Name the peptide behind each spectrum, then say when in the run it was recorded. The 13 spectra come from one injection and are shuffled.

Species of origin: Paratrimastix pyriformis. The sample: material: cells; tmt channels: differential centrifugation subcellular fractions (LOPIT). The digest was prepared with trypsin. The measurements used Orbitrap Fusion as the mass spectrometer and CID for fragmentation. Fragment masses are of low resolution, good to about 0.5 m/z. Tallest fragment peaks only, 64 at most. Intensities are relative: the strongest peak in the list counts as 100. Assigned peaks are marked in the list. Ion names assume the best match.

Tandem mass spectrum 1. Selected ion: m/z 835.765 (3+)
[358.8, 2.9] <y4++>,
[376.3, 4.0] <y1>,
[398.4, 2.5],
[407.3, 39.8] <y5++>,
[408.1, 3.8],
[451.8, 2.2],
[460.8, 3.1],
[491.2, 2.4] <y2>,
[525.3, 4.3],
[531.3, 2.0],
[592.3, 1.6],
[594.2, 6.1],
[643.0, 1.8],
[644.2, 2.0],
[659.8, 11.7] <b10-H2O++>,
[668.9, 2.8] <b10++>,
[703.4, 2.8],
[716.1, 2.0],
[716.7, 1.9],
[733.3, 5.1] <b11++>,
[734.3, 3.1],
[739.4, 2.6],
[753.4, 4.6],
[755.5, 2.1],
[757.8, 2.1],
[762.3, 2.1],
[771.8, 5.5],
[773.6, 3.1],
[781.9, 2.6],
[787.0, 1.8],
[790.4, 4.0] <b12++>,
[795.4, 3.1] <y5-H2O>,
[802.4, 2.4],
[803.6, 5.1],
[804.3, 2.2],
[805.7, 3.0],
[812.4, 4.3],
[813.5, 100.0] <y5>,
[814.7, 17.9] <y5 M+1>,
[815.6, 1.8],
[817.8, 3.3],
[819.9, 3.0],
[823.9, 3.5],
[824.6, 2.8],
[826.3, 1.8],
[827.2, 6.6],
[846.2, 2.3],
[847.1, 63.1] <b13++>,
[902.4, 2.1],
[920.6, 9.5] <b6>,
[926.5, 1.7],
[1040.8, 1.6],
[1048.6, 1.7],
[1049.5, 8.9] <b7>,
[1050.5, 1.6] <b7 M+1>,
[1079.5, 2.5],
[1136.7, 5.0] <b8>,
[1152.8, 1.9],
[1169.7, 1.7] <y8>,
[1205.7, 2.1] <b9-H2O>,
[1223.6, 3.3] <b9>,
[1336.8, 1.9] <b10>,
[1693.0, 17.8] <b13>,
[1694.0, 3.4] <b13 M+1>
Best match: [+229.1629]-VEM[+15.9949]ESVESSLENLPPQDK[+229.1629], high
Eluted at 105.4 min

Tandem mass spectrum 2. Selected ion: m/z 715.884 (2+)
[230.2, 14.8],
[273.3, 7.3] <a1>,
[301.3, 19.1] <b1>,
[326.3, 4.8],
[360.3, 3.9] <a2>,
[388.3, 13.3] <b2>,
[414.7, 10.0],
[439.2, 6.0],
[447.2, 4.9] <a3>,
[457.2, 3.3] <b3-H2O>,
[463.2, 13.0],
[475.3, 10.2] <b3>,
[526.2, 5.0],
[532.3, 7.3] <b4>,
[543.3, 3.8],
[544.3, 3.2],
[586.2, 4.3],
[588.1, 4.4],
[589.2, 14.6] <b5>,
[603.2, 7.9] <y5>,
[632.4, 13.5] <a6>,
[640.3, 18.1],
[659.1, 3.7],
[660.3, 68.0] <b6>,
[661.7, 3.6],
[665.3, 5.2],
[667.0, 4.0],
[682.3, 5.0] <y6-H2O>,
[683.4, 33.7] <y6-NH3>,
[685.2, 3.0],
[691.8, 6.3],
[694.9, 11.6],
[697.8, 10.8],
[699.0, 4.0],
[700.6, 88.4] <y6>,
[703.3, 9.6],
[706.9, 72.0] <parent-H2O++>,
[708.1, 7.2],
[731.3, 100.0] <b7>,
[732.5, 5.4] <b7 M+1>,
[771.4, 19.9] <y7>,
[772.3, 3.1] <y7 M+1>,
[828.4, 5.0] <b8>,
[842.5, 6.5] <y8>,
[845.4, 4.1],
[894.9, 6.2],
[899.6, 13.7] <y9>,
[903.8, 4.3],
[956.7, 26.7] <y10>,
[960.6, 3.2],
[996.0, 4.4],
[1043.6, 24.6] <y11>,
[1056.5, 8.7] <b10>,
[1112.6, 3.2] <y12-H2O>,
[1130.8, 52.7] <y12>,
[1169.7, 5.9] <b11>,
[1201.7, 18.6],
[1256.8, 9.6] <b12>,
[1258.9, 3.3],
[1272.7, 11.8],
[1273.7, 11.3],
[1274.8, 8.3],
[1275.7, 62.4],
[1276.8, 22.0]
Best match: [+229.1629]-ASSGGAAPPMLSR, high
Eluted at 65.5 min

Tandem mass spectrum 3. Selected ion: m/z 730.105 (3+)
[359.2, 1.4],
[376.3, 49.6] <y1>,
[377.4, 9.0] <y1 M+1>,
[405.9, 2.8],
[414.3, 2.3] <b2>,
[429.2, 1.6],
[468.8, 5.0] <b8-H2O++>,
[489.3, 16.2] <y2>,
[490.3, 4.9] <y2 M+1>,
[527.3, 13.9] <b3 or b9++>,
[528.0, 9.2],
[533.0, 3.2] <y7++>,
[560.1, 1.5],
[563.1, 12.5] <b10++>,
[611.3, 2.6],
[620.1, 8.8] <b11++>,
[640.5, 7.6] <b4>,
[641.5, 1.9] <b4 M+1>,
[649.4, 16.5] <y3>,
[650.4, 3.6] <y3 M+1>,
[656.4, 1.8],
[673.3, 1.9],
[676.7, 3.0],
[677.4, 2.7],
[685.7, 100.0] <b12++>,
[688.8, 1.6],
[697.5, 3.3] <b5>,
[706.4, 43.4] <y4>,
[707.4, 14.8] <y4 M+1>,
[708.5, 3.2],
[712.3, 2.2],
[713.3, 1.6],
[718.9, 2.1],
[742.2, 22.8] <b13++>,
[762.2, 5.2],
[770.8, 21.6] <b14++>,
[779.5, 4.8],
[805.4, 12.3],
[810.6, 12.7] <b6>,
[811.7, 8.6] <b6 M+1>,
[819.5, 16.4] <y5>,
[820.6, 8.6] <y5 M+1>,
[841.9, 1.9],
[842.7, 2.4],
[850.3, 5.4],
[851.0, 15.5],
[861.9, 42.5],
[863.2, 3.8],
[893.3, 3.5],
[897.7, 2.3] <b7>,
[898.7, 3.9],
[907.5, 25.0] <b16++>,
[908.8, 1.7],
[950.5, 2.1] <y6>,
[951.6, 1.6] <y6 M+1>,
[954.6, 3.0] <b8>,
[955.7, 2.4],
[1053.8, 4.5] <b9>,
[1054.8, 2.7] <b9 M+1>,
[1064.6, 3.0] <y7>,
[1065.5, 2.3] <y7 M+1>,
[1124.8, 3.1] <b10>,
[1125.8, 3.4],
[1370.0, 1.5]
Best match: [+229.1629]-LALLGISGVANMLGC[+57.0215]IK[+229.1629], high
Eluted at 173.7 min

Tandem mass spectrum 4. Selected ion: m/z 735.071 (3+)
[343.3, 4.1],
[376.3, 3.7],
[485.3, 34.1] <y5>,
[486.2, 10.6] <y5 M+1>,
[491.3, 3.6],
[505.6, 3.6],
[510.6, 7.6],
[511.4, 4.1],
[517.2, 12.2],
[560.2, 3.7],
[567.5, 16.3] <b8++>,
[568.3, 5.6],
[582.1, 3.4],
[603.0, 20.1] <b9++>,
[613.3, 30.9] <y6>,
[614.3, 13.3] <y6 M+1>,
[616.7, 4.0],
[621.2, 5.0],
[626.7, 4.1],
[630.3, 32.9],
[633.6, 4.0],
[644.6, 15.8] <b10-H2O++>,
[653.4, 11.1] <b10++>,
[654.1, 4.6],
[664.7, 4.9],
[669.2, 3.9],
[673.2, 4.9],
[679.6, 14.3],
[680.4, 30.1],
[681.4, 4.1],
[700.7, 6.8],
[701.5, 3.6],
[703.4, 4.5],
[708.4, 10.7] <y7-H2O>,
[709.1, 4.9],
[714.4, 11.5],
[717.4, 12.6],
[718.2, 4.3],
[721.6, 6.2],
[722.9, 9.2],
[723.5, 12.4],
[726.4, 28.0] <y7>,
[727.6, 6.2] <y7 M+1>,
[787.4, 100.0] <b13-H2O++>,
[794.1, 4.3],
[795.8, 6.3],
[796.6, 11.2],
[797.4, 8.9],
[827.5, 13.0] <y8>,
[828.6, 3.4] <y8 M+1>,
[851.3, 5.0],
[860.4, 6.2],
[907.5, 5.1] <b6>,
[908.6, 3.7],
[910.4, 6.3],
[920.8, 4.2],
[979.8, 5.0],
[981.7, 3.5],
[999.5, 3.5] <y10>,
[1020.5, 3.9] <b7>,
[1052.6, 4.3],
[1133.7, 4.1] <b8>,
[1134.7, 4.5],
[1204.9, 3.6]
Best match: [+229.1629]-SM[+15.9949]SLNELLATATLQPAAAR, high
Eluted at 130.4 min

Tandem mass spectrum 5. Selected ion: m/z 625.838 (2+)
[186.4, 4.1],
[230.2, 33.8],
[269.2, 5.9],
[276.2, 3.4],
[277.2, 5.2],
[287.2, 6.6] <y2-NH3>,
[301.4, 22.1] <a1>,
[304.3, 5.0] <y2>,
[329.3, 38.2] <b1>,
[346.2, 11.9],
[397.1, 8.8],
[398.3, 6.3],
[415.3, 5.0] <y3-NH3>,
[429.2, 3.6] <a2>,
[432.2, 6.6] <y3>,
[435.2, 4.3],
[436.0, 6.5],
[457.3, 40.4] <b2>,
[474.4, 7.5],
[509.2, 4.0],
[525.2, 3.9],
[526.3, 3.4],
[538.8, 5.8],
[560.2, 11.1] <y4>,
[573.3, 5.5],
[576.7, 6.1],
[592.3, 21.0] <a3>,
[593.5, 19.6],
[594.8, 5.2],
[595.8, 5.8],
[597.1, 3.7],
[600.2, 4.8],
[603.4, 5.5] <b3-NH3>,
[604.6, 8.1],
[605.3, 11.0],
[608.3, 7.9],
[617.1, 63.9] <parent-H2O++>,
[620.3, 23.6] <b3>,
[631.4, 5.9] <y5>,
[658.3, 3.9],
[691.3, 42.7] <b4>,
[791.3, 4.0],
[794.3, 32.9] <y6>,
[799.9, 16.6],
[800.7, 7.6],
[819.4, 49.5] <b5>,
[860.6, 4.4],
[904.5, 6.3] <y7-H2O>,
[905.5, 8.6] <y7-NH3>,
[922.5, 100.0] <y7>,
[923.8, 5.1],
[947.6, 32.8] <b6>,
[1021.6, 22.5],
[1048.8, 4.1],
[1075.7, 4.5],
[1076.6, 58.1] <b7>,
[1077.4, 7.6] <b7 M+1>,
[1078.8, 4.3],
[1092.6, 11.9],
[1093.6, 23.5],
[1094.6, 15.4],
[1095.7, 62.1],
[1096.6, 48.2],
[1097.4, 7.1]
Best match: [+229.1629]-VQYAQQER, high
Eluted at 43.6 min

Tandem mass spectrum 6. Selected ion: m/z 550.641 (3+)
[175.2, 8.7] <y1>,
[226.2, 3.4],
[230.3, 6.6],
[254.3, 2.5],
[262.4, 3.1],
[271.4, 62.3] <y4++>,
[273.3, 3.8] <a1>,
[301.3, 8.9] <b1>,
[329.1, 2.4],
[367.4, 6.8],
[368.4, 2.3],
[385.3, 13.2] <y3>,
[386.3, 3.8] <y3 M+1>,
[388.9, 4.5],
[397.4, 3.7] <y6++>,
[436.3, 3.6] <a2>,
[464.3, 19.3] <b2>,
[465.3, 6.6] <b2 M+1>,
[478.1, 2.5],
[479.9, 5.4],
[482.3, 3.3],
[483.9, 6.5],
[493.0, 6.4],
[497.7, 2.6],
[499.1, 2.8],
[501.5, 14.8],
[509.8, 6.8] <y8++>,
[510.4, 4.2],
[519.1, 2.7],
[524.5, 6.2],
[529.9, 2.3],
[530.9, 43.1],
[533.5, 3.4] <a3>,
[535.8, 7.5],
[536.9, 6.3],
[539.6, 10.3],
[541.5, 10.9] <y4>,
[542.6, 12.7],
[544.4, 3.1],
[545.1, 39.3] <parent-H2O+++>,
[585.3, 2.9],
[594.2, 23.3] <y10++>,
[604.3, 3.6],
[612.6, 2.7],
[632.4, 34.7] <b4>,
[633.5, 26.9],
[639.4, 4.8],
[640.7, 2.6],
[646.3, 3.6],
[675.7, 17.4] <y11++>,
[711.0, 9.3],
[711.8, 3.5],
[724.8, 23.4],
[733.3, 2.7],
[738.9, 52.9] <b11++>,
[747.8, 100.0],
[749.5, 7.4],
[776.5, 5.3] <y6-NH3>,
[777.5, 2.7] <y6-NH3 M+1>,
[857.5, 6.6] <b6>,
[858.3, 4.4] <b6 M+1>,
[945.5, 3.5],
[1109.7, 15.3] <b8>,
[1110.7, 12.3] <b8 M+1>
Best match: [+229.1629]-AYPAPQHDRPLR, high
Eluted at 40.5 min

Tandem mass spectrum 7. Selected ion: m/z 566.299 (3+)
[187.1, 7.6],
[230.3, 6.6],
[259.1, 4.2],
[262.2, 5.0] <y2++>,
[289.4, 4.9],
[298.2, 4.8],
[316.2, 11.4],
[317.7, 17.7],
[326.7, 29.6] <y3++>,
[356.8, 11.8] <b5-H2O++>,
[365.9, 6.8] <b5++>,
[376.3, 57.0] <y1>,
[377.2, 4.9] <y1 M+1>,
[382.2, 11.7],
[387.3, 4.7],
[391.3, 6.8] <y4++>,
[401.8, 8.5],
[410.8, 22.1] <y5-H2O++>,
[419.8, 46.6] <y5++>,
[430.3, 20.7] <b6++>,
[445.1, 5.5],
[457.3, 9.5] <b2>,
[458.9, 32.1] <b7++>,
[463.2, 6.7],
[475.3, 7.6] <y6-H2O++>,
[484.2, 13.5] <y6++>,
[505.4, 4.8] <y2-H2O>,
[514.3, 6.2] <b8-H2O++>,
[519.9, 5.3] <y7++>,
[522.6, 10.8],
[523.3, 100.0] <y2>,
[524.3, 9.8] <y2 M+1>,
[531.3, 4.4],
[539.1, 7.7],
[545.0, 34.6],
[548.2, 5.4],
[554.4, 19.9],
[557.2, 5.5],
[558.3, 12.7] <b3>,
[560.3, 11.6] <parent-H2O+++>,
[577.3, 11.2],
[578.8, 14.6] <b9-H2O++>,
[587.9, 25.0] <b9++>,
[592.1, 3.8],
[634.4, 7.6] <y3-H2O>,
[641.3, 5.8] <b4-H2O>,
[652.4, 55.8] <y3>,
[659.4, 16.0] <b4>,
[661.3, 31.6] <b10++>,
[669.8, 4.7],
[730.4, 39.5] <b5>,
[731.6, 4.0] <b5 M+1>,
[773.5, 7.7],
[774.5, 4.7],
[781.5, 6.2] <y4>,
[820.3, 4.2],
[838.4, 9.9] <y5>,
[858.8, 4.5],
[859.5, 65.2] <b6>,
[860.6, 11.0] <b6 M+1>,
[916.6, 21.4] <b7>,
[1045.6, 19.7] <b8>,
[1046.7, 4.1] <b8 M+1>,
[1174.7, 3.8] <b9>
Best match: [+229.1629]-QVTTAEGEEM[+15.9949]K[+229.1629], high
Eluted at 53.2 min

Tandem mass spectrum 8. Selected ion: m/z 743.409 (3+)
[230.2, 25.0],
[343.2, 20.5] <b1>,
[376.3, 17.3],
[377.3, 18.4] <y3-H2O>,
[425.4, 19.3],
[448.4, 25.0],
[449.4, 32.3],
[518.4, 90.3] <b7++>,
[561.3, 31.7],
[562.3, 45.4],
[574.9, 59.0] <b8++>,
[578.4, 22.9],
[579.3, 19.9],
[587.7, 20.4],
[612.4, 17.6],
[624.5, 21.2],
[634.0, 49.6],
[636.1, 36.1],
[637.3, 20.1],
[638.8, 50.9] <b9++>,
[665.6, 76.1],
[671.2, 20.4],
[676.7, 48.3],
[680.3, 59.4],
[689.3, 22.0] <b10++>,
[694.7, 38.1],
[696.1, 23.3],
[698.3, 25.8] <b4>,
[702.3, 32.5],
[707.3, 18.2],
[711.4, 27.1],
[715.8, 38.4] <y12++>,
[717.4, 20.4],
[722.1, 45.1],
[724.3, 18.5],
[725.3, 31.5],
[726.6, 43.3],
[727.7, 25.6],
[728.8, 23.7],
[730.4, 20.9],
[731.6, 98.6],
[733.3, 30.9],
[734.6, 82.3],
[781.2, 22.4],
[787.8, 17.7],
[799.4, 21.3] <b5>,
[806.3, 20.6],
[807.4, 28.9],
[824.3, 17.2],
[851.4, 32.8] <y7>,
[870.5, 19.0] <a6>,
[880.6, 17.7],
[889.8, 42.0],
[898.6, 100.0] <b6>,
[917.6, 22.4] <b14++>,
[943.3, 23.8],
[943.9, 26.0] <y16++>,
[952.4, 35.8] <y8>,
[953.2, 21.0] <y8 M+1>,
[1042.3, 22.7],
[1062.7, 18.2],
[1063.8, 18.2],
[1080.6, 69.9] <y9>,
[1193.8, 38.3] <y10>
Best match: [+229.1629]-LPEETVHIQTTLLEYGR, high
Eluted at 116.9 min

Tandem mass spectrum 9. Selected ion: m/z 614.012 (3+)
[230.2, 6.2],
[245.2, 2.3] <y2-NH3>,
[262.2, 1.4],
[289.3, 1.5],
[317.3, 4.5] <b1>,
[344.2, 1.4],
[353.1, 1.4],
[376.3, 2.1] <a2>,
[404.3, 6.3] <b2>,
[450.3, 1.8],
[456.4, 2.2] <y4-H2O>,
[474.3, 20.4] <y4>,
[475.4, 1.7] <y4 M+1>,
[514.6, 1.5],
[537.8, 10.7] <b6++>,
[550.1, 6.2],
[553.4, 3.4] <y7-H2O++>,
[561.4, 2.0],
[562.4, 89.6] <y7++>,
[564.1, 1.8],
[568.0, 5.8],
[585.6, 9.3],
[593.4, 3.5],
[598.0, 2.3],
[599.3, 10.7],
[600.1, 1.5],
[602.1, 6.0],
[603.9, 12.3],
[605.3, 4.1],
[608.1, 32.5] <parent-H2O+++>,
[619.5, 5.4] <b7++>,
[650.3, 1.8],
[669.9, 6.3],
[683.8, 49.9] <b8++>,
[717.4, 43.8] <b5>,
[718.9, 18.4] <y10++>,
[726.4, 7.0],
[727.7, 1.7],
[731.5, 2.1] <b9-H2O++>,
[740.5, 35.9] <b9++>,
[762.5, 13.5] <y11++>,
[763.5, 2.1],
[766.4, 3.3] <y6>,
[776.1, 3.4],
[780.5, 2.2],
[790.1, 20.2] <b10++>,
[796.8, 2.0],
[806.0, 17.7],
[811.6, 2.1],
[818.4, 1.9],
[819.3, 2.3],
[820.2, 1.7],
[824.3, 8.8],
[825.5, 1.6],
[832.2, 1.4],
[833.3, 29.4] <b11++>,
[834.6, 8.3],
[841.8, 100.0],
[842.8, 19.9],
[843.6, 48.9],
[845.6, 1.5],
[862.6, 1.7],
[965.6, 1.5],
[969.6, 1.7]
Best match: [+229.1629]-SSPTDK[+229.1629]YELVSR, high
Eluted at 70.7 min

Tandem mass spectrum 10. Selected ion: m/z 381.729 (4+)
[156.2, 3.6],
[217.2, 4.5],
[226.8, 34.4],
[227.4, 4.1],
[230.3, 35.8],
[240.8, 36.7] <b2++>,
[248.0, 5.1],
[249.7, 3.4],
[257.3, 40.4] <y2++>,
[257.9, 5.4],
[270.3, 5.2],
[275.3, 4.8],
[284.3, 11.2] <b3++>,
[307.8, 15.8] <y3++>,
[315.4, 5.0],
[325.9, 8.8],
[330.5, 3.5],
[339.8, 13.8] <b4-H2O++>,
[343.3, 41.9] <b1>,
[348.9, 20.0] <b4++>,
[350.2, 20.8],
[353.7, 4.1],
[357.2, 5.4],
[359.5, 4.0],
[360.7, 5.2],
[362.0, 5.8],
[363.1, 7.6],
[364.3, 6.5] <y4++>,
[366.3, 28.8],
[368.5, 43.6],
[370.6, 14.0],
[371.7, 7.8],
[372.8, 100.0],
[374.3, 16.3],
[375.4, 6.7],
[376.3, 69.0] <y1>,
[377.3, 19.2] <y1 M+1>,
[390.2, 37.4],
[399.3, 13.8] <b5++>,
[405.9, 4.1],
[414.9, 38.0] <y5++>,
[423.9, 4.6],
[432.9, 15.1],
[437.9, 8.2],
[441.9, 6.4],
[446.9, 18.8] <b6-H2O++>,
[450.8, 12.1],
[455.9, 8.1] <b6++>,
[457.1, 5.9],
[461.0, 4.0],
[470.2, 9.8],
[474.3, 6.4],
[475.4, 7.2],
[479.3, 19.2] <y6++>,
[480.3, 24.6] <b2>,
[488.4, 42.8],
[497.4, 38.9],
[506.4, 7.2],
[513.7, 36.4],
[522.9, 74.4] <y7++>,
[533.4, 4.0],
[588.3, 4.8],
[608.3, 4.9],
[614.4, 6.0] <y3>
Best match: [+229.1629]-LHSETITHK[+229.1629], high
Eluted at 44.2 min

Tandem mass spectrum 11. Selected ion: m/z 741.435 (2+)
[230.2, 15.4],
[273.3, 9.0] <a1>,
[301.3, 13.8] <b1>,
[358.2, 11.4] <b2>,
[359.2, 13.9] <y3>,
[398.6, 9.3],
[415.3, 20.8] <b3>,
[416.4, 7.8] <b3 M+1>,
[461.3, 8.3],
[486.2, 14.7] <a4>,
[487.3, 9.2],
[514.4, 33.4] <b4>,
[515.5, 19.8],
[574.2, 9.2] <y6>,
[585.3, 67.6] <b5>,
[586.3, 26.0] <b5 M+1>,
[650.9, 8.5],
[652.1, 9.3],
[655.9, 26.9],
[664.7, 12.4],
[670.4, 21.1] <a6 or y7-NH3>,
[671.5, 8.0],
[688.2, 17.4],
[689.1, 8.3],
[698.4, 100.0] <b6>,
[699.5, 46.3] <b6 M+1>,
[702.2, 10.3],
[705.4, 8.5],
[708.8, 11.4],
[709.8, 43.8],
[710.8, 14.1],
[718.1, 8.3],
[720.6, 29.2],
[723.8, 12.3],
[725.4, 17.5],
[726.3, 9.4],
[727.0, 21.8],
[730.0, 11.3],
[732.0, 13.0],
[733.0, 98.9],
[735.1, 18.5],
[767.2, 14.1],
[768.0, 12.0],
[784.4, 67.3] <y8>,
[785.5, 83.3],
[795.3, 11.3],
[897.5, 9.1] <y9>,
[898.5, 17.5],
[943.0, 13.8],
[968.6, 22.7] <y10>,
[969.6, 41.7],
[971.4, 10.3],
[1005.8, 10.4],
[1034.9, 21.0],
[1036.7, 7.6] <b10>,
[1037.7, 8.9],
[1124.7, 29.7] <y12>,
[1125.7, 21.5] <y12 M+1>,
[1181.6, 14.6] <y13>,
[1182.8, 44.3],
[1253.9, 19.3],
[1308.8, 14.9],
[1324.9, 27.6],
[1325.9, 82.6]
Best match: [+229.1629]-AGGVAIPLGASPSR, high
Eluted at 89.1 min

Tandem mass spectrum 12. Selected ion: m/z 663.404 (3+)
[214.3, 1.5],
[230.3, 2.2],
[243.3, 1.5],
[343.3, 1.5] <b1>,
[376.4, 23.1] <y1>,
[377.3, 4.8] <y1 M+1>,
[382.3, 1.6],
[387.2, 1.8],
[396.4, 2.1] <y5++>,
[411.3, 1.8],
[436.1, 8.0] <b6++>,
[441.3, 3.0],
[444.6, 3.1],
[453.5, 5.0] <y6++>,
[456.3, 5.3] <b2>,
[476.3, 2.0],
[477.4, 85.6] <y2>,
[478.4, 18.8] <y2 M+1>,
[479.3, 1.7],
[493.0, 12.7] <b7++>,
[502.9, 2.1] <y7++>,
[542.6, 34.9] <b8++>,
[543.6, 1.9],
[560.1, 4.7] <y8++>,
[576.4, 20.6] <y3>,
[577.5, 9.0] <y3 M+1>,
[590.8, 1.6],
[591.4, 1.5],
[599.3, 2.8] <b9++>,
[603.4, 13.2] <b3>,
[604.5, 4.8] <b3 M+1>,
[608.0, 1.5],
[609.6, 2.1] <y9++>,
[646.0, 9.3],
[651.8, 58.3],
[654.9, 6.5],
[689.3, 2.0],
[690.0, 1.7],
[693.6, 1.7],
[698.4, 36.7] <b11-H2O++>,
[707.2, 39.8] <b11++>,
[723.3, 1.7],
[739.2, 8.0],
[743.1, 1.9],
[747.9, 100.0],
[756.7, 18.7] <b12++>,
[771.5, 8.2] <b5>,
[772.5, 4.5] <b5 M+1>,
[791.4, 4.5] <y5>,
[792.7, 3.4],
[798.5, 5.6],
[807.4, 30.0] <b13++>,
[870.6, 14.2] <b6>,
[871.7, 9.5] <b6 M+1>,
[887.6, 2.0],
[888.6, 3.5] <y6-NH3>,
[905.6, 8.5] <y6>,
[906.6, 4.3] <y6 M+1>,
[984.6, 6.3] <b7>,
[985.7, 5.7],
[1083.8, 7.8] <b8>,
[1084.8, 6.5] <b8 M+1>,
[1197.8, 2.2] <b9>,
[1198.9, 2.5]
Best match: [+229.1629]-LLFPAVNVNQSVTK[+229.1629], high
Eluted at 128.1 min

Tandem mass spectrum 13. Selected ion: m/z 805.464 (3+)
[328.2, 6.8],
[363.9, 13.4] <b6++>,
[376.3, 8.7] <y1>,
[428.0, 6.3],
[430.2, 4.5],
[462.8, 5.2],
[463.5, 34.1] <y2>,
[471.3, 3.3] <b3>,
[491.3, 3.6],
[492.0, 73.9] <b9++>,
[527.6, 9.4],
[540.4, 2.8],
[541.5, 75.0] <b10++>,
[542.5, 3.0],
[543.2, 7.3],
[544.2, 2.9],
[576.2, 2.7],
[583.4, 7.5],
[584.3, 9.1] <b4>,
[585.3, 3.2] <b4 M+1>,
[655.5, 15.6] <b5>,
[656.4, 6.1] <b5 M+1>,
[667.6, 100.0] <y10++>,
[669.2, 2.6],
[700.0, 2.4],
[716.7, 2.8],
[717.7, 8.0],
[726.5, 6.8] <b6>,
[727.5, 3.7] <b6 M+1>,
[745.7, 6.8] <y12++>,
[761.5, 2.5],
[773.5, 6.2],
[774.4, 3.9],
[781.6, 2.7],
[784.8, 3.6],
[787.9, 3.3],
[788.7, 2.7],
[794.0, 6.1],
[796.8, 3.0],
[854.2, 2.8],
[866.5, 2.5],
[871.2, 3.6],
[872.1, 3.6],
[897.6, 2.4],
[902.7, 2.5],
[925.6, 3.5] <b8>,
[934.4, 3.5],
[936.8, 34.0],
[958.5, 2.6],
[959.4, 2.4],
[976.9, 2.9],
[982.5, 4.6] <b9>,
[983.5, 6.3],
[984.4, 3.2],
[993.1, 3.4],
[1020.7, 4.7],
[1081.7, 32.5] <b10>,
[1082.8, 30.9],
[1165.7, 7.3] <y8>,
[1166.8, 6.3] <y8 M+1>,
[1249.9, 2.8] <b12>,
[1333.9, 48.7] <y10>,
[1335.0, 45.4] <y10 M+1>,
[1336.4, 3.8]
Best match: [+229.1629]-VAALAAQAGVPAPEYEALSK[+229.1629], high
Eluted at 126.5 min